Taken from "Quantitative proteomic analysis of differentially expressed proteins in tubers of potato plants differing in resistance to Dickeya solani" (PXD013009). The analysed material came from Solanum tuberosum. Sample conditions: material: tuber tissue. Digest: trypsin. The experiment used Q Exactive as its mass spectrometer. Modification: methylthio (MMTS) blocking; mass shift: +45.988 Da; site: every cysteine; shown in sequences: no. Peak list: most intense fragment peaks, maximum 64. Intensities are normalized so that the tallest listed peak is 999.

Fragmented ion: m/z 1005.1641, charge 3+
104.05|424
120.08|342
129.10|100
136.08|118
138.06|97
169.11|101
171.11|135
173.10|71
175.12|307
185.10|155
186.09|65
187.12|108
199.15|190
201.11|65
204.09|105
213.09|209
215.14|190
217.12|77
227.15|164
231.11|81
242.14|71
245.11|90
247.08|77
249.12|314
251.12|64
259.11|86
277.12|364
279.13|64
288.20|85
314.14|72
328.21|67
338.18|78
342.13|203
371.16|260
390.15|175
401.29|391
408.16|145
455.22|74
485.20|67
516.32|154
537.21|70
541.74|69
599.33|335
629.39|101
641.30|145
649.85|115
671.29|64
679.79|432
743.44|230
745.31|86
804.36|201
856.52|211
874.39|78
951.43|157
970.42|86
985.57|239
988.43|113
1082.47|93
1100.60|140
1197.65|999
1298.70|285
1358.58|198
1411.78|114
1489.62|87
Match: EFMFYRNPSADMLLTPDELNLDLIR
How sure: 0.99
Runners-up: n/a
Elemental formula: C135H209N33O41S2; Theoretical neutral mass: 3012.4725 Da; Precursor mass error: -0.7 ppm; Share of listed intensity explained: 68%; Backbone bonds with an ion: 17 of 24; Measured neutral mass: 3012.470 Da; Residues the ladder does not order: E1-F2, F4-R6, P8-D11, E18-L19
Marked peaks:
104.05|424 <M immonium>
120.08|342 <F immonium>
129.10|100 <none>
136.08|118 <Y immonium>
138.06|97 <none>
169.11|101 <none>
171.11|135 <none>
173.10|71 <none>
175.12|307 <y1+>
185.10|155 <none>
186.09|65 <none>
187.12|108 <none>
199.15|190 <none>
201.11|65 <none>
204.09|105 <none>
213.09|209 <none>
215.14|190 <internal-LT>
217.12|77 <none>
227.15|164 <none>
231.11|81 <none>
242.14|71 <none>
245.11|90 <none>
247.08|77 <none>
249.12|314 <a2+>
251.12|64 <none>
259.11|86 <b2-H2O+>
277.12|364 <b2+>
279.13|64 <none>
288.20|85 <y2+>
314.14|72 <none>
328.21|67 <none>
338.18|78 <none>
342.13|203 <none>
371.16|260 <internal-PSAD>
390.15|175 <b3-H2O+>
401.29|391 <y3+>
408.16|145 <b3+>
455.22|74 <internal-PDEL>
485.20|67 <none>
516.32|154 <y4+>
537.21|70 <b4-H2O+>
541.74|69 <none>
599.33|335 <y10++>
629.39|101 <y5+>
641.30|145 <none>
649.85|115 <y11++>
671.29|64 <b11-NH3++>
679.79|432 <b11++>
743.44|230 <y6+>
745.31|86 <b12++>
804.36|201 <none>
856.52|211 <none>
874.39|78 <b6+>
951.43|157 <none>
970.42|86 <b7-H2O+>
985.57|239 <y8+>
988.43|113 <b7+>
1082.47|93 <none>
1100.60|140 <y9+>
1197.65|999 <y10+>
1298.70|285 <y11+>
1358.58|198 <b11+>
1411.78|114 <y12+>
1489.62|87 <b12+>